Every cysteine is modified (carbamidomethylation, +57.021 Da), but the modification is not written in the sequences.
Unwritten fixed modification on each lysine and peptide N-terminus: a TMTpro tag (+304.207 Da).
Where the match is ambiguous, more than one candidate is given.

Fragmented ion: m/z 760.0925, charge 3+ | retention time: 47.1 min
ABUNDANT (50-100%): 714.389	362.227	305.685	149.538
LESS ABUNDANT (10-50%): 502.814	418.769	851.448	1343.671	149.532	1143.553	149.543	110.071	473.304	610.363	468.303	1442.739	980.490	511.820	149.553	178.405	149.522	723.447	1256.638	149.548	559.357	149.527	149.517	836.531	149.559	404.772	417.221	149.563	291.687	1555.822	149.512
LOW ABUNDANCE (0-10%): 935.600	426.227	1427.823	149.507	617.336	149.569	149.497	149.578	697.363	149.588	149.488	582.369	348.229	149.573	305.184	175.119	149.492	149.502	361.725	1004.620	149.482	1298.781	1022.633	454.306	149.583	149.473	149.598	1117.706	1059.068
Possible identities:
#1 PAHLIVSLYEHPSINQR (prob. 99%)
Modifications: only the fixed ones | Calculated monoisotopic mass: 2277.2554 Da | Cleavages seen: 13 of 16 | Source protein: Kinetochore-associated protein 1 (KNTC1, P50748) | Species: Homo sapiens | Observed mass: 2277.256 Da | Residues whose order the peaks leave open: P1-A2, S13-I14, N15-Q16
Peak labels:
- 175.119: y1
- 417.221: y3
- 617.336: y5
- 714.389: y6
- 851.448: y7
- 426.227: y7 2+
- 980.490: y8
- 1143.553: y9
- 1256.638: y10
- 1343.671: y11
- 1442.739: y12
- 1555.822: y13
- 473.304: b2
- 610.363: b3
- 305.685: b3 2+
- 723.447: b4
- 362.227: b4 2+
- 836.531: b5
- 418.769: b5 2+
- 935.600: b6
- 468.303: b6 2+
- 1022.633: b7
- 511.820: b7 2+
- 1298.781: b9
- 1427.823: b10
- 697.363: y6-NH3
- 1004.620: b7-H2O
- 502.814: b7-H2O 2+
- 1117.706: b8-H2O
- 559.357: b8-H2O 2+
- 582.369: a3
- 110.071: imm(H)

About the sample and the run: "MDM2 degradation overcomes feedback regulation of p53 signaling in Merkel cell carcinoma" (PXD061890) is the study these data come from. The sample was obtained from Homo sapiens. Proteins were proteolysed with trypsin. Recorded with HCD fragmentation (instrument: Orbitrap Fusion Lumos).